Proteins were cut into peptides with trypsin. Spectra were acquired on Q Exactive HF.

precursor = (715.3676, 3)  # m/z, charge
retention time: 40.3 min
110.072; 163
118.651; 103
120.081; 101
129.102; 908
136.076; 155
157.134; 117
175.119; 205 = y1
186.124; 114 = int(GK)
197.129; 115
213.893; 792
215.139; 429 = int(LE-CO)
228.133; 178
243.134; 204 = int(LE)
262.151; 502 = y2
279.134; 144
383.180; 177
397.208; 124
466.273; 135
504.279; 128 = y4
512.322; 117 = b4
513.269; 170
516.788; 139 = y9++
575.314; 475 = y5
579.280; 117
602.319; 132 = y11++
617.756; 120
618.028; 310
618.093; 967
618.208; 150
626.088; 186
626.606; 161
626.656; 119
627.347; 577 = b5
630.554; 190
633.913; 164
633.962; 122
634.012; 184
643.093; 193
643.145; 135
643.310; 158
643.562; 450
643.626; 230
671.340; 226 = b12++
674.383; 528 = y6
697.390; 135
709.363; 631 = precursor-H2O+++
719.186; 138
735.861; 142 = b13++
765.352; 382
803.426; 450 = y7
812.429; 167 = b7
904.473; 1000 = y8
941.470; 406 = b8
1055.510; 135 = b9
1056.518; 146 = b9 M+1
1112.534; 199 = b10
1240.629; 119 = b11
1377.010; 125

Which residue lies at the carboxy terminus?
Arginine, written R.

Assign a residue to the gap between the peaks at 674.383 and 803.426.
Gap: 129.043 | Match: glutamate (E) | Residue mass: 129.043

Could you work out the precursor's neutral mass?
A neutral mass of 2143.081 Da follows from (m/z − 1.00728) × 3.

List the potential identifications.
* IRLEDGQENGKTEVAIESR | 99%

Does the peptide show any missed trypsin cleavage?
2: after R2 and K11.

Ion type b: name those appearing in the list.
b4, b5, b7, b8, b9, b10, b11, b12 and b13.

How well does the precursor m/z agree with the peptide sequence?
Error in ppm: -2.8 (calculated m/z 715.3696).